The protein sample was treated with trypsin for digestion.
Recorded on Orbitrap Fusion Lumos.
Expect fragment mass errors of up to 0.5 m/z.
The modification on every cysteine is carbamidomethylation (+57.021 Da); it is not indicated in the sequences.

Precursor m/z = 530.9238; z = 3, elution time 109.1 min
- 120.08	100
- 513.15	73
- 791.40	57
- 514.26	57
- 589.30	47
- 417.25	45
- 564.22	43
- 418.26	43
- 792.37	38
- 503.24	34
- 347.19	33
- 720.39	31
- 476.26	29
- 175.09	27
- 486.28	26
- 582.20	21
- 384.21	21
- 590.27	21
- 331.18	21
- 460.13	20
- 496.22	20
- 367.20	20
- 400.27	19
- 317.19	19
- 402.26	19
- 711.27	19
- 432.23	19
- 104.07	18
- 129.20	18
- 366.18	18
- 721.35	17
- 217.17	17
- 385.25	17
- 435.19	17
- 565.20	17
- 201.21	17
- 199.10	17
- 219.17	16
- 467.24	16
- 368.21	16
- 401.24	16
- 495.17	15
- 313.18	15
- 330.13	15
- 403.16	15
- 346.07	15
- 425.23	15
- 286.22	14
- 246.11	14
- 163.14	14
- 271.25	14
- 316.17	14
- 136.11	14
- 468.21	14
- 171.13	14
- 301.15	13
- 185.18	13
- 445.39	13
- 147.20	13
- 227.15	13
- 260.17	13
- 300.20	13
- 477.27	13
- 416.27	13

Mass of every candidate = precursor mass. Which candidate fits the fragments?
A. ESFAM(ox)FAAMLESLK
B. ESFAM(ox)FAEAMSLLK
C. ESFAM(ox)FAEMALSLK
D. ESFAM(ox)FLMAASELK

A - ESFAM(ox)FAAMLESLK.

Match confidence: highly likely
Alternative assignments: ESFSMFAAMLESLK [less likely]
Fragment matches for the leading candidate: y1 (147.20); y2 (260.17); y3 (347.19); y4 (476.26); y5 (589.30); y6 (720.39); y7 (791.40); y8 2+ (432.23); b4 (435.19); b5 (582.20); y3-NH3 (330.13); b5-H2O (564.22); b6-H2O (711.27); imm. M (104.07); imm. F (120.08); y4 isotope (477.27); b5-H2O isotope (565.20); y5 isotope (590.27); y6 isotope (721.35)